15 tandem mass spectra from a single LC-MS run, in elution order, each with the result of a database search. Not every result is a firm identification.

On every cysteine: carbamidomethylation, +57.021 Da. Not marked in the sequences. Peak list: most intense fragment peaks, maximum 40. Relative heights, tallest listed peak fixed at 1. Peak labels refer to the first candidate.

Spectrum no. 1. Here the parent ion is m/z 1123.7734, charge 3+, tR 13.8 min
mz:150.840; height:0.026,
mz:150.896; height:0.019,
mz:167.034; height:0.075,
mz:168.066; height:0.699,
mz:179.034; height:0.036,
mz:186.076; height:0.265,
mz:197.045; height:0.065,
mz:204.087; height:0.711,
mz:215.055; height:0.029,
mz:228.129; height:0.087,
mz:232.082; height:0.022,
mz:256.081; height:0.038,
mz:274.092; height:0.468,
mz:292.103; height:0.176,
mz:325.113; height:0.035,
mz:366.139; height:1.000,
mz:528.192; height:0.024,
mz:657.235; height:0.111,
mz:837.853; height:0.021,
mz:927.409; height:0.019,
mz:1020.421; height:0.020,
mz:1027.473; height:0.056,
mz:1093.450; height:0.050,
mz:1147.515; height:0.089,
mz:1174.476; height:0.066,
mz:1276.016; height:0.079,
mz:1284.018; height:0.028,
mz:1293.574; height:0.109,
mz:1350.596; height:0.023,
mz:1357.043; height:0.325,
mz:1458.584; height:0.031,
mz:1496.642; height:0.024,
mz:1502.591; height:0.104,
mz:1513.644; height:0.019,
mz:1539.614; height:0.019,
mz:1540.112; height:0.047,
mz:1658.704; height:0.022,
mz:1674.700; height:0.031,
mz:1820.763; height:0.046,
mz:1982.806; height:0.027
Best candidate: unknown
Neutral mass: 3368.298 Da

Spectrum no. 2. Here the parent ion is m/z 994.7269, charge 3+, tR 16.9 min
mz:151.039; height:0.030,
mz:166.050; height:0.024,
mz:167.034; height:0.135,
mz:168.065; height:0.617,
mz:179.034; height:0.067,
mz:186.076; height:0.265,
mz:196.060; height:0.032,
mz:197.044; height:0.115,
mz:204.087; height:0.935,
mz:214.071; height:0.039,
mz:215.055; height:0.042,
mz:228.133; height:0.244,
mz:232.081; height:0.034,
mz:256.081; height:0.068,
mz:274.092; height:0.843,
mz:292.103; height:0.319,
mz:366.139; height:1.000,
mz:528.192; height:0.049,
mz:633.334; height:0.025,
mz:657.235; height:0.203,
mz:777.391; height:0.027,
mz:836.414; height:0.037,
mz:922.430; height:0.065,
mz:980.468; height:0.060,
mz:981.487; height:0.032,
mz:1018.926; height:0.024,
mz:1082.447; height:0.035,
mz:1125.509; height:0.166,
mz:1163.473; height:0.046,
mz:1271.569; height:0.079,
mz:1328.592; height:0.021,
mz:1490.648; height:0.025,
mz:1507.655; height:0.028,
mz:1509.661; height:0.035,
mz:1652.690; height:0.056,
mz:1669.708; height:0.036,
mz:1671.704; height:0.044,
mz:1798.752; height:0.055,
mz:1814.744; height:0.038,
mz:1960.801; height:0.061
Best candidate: no peptide assigned
Neutral mass: 2981.159 Da

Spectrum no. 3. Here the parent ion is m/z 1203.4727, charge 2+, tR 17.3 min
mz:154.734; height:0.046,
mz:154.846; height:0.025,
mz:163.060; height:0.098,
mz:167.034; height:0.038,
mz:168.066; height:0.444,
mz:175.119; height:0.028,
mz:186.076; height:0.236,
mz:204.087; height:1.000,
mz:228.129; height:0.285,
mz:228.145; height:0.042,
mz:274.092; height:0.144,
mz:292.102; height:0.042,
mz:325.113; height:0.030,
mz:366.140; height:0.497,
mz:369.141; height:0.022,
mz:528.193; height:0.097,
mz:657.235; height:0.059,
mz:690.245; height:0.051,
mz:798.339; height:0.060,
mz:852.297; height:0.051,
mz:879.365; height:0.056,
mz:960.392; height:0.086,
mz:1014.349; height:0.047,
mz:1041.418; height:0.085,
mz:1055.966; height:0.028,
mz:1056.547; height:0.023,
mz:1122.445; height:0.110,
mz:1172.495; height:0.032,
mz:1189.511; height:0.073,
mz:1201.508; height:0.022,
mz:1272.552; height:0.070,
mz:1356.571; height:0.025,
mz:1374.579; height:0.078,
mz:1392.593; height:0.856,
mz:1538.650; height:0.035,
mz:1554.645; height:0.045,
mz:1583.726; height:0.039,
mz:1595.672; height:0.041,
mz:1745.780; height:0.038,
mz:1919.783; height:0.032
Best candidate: none found
Neutral mass: 2404.931 Da

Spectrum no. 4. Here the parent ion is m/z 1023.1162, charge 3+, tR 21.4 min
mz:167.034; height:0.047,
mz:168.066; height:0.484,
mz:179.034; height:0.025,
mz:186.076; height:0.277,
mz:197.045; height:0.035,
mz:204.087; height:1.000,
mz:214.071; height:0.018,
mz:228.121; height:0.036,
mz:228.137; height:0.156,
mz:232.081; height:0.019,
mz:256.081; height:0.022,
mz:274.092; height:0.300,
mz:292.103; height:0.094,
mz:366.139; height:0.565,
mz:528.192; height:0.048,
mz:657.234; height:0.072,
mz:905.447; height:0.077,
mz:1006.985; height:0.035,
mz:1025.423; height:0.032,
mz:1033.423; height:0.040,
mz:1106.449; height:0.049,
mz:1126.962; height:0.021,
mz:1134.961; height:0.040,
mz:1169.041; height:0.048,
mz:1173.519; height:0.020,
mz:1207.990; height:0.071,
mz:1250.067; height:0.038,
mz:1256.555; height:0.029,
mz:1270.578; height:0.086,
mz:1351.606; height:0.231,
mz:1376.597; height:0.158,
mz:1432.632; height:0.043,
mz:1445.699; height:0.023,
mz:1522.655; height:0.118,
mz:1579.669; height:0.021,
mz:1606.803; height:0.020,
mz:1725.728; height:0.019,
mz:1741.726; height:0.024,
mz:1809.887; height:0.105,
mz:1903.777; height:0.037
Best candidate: no confident match
Neutral mass: 3066.327 Da

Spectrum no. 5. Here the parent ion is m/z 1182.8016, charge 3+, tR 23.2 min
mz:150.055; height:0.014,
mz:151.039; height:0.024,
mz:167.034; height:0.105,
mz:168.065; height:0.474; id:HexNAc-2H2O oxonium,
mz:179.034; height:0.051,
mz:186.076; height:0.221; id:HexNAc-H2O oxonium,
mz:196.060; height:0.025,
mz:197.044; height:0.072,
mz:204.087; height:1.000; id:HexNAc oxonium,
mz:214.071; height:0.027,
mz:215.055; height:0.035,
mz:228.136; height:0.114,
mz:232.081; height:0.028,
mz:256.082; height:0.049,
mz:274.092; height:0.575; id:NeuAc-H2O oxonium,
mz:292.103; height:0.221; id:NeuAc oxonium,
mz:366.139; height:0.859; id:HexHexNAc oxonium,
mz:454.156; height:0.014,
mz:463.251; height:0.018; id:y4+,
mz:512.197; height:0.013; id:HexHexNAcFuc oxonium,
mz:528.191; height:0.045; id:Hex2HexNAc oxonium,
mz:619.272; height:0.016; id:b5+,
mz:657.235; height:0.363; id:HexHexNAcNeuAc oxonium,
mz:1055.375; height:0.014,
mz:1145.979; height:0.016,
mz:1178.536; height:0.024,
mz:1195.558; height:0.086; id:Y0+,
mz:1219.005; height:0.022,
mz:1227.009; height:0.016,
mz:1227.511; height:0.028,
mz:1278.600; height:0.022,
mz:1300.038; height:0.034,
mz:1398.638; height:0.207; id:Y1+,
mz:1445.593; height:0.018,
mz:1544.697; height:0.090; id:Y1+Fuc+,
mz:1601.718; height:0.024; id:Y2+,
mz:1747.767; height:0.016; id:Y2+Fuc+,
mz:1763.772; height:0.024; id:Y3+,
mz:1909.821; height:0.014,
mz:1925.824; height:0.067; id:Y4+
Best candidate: DIENFN[Glycan:HexNAc4Hex5Fuc1NeuAc2]STQK (prob. 90%)
Neutral mass: 3545.383 Da

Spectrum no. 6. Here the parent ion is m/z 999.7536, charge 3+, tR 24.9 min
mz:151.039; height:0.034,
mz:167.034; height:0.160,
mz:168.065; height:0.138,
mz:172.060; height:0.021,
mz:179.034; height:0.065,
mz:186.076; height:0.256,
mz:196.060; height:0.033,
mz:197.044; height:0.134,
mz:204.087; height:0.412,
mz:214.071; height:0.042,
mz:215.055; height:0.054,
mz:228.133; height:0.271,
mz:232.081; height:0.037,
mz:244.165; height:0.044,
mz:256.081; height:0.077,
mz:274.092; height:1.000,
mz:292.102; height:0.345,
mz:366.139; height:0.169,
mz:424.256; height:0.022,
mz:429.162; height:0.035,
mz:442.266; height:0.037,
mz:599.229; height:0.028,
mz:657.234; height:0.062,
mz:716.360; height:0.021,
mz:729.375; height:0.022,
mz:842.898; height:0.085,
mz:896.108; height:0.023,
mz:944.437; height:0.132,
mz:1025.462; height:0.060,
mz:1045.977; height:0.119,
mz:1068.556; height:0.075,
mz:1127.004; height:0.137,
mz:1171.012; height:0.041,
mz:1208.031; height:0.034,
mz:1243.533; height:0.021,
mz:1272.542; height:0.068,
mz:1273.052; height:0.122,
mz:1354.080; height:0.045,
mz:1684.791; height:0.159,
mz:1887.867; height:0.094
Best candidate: no confident match
Neutral mass: 2996.239 Da

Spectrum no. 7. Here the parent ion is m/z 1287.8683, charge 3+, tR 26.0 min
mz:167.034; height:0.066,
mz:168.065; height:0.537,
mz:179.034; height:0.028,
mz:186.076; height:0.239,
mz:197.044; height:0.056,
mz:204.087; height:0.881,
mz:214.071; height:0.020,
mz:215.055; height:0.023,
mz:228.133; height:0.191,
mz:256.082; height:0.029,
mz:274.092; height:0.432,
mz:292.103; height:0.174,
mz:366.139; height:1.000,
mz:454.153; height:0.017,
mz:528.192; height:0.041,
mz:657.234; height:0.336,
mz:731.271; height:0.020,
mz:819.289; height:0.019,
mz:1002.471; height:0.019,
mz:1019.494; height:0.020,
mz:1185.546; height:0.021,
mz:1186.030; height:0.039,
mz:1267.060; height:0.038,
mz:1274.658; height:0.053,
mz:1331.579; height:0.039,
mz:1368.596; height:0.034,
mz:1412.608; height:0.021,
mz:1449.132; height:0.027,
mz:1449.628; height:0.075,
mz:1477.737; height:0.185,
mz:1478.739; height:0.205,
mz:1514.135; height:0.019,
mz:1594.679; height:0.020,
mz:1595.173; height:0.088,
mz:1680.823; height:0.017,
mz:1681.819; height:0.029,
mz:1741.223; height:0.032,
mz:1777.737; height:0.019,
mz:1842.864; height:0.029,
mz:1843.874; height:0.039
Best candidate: none found
Neutral mass: 3860.583 Da

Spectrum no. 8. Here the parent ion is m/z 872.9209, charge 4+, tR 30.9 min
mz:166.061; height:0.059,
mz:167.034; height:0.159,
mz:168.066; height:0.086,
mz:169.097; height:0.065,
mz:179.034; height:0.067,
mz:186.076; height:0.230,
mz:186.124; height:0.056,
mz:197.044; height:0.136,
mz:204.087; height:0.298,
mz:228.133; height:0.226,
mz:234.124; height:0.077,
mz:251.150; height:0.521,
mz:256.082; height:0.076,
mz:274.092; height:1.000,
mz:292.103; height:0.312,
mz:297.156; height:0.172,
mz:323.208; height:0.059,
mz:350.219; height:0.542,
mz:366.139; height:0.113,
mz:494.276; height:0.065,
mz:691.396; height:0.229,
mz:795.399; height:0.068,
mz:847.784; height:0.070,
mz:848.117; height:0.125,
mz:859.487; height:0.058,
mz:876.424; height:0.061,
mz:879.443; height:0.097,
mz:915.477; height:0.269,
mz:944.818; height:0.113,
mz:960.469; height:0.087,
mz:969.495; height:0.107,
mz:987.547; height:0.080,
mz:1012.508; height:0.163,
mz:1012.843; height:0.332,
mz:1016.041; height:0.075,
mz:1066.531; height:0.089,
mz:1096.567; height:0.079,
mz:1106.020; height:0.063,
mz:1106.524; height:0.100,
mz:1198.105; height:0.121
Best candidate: no confident match
Neutral mass: 3487.654 Da

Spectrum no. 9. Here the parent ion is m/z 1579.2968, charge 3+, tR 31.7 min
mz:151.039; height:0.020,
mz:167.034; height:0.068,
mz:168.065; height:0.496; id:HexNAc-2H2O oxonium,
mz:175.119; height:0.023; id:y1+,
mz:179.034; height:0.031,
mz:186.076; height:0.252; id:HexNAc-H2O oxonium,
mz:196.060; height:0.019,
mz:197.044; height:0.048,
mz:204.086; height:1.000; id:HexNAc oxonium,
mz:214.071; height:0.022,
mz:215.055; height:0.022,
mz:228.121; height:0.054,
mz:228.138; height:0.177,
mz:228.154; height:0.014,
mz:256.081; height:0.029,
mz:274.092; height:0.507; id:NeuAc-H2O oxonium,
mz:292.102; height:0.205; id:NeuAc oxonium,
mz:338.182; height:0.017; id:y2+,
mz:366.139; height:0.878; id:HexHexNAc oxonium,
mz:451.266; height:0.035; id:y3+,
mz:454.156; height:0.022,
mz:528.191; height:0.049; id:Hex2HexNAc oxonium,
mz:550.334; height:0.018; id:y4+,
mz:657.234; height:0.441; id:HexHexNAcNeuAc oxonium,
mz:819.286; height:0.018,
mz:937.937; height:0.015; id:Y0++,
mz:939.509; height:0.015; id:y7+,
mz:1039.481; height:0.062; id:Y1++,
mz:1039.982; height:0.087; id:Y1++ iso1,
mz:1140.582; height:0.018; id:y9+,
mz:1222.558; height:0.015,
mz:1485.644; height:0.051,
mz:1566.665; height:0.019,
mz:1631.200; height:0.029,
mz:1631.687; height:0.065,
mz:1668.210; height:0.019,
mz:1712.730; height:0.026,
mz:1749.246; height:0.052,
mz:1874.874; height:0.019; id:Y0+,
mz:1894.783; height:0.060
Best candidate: YNSQN[Glycan:HexNAc5Hex6NeuAc3]QSNNQFVLYR (prob. 90%)
Neutral mass: 4734.869 Da

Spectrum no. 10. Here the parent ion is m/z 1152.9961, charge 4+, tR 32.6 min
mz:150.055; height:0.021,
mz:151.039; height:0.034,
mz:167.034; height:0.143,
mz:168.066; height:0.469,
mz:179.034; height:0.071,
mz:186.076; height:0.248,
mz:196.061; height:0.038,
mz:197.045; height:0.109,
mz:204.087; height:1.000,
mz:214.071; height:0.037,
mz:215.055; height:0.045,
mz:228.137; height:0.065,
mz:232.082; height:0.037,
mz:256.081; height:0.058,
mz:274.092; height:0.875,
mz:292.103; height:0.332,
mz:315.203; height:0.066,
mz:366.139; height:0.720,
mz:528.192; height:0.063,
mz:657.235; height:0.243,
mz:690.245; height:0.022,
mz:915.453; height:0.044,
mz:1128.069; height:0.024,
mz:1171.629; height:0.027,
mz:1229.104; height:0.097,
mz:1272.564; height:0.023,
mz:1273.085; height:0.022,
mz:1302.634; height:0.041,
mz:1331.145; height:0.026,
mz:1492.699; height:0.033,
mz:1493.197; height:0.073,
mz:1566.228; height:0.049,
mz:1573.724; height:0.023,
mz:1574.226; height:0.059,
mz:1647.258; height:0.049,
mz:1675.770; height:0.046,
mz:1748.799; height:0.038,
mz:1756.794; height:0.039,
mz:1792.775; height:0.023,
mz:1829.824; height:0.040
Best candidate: no reliable match
Neutral mass: 4607.955 Da

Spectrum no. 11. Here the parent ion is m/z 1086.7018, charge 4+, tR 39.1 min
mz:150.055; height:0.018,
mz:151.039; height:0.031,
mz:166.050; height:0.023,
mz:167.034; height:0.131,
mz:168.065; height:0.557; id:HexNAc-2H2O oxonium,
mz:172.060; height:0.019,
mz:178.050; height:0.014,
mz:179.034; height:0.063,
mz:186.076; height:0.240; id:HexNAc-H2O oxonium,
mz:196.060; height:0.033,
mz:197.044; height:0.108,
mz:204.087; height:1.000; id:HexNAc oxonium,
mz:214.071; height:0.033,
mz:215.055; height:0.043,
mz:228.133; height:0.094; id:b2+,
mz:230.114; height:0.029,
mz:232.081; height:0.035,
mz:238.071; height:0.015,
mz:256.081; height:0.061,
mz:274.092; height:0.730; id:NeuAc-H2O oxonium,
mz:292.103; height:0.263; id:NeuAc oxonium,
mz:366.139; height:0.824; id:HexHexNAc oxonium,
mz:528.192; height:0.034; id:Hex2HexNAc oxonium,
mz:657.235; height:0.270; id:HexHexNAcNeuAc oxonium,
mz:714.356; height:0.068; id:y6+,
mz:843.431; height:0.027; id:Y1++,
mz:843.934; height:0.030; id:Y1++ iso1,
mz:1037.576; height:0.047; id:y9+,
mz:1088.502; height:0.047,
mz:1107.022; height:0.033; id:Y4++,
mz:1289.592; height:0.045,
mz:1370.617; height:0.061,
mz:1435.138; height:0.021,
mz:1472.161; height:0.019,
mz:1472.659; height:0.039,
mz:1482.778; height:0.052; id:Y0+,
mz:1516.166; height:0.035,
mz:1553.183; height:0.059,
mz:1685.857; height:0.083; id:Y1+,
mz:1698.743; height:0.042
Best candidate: N[Glycan:HexNAc5Hex6NeuAc3]LSMPLLPADFHK (prob. 90%)
Neutral mass: 4342.778 Da

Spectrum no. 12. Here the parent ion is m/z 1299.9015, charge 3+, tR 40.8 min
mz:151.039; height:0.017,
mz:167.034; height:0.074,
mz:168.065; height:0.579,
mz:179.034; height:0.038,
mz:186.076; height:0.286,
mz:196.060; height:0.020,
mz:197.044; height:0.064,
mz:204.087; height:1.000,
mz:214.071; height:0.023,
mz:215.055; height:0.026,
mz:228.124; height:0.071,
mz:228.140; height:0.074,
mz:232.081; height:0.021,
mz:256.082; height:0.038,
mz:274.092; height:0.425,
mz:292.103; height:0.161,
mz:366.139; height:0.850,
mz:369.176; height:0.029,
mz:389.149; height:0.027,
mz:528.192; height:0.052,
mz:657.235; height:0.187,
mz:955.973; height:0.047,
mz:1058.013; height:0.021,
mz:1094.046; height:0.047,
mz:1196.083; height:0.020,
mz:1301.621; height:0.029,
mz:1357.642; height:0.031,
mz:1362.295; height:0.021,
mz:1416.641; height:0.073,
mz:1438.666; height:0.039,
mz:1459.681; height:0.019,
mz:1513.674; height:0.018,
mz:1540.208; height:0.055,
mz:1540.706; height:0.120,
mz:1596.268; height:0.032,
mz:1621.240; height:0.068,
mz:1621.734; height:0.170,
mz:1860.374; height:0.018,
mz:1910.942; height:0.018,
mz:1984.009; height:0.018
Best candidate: none found
Neutral mass: 3896.683 Da

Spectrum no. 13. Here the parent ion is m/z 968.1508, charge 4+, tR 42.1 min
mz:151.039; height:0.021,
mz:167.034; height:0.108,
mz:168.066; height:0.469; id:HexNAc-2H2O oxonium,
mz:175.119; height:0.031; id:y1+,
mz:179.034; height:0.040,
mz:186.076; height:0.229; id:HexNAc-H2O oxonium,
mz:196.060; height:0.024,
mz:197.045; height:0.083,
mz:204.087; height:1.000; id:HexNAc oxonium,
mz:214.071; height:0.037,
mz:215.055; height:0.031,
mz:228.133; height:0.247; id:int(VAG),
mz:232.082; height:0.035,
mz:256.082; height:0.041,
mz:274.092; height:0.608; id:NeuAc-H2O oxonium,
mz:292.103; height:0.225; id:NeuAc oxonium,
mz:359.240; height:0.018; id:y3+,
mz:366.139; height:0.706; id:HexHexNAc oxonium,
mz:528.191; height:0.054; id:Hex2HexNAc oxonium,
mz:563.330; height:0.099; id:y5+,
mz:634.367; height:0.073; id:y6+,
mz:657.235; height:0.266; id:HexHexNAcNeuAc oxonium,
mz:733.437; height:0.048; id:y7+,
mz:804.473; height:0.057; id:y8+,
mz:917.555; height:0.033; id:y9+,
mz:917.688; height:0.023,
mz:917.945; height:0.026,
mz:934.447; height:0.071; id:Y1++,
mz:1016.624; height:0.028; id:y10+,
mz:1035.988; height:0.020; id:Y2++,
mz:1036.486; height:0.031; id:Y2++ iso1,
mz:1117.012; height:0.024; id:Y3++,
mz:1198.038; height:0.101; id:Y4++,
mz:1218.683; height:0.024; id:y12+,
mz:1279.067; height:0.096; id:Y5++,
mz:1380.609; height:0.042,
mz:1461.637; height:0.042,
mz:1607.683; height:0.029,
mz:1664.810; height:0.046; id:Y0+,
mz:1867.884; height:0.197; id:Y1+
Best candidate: GCN[Glycan:HexNAc4Hex5NeuAc2]DSDVLAVAGFALR (prob. 90%)
Neutral mass: 3868.574 Da

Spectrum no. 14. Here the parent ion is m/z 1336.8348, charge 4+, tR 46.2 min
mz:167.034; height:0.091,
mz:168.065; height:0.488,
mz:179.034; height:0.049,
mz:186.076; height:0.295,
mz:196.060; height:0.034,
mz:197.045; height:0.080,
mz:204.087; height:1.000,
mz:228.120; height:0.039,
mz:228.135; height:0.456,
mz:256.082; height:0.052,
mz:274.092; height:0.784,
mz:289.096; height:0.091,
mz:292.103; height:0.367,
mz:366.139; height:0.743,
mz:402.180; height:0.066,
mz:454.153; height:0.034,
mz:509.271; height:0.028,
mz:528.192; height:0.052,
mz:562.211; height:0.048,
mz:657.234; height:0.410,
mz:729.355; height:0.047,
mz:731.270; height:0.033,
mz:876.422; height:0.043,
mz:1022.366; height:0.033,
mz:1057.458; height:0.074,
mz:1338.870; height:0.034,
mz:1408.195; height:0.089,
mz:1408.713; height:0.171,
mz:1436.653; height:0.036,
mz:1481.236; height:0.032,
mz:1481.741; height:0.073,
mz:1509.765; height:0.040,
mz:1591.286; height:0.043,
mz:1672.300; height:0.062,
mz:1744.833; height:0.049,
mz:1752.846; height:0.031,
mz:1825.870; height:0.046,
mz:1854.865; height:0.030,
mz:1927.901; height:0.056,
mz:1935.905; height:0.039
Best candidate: unidentified
Neutral mass: 5343.310 Da

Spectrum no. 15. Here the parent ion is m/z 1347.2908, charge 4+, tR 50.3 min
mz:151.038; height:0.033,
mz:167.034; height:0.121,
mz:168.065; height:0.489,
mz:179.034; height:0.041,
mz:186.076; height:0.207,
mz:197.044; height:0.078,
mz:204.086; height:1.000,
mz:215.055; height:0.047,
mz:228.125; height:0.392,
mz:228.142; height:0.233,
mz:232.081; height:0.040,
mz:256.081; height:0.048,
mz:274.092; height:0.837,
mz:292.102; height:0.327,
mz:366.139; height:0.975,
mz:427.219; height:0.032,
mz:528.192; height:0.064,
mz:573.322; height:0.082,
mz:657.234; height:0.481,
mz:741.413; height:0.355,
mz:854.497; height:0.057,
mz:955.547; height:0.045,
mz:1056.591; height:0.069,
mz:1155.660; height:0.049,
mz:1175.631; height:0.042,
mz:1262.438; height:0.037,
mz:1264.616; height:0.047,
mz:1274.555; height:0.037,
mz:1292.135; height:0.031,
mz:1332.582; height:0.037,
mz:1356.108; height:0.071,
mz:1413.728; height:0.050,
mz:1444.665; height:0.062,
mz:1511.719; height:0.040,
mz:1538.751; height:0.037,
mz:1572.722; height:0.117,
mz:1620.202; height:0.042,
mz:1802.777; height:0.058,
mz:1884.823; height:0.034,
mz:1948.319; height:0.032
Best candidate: unidentified
Neutral mass: 5385.134 Da

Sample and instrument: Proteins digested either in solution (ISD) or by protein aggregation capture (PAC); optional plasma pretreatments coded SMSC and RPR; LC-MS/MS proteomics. The sample: material: serum. Digestion enzyme: trypsin. MS2 fragmentation method: HCD.